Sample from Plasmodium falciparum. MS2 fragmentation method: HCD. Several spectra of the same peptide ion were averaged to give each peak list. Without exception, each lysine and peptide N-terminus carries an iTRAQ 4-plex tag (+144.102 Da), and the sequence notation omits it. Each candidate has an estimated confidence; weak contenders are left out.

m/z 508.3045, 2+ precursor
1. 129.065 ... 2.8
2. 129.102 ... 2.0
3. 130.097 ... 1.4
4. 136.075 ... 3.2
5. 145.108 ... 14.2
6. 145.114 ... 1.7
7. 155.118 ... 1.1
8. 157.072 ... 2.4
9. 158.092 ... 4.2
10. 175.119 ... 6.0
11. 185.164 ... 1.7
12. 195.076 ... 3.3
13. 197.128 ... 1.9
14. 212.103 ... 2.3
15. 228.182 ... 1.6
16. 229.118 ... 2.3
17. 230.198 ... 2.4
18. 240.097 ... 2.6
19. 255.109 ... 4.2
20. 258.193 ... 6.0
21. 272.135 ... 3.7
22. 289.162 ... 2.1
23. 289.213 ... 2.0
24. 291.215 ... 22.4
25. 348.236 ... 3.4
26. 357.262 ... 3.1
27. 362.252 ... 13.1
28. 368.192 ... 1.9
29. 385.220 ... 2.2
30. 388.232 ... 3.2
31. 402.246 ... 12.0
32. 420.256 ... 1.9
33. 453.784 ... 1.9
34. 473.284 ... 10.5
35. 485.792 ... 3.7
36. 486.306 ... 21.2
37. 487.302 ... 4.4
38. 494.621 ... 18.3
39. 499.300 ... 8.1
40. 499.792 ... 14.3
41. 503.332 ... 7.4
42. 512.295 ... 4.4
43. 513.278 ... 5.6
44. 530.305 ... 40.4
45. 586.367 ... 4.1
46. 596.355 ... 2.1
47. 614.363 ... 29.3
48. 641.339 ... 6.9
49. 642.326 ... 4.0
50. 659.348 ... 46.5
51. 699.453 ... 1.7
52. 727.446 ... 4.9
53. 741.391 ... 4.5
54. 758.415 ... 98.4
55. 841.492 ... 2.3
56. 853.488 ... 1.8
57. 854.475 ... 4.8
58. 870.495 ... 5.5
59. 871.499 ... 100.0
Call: IVEQINR - near certain
Modified residues: only the fixed ones; Formula: C41[13C]3H78N13[15N]O13; Monoisotopic mass: 1014.5944 Da; Residues the ladder does not order: none
Labelled peaks: cleaved tag 145.108, y1-NH3 158.092, y1 175.119, internal-VE 229.118, a1 230.198, b1 258.193, y2-NH3 272.135, y2 289.162, b2 357.262, y3-NH3 385.220, y3 402.246, b3 486.306, b3 isotope 487.302, prec-H2O^2 499.300, prec-NH3^2 499.792, y4-H2O 512.295, y4-NH3 513.278, y4 530.305, a4 586.367, b4-H2O 596.355, b4 614.363, y5-H2O 641.339, y5-NH3 642.326, y5 659.348, a5 699.453, b5 727.446, y6-NH3 741.391, y6 758.415, b6 841.492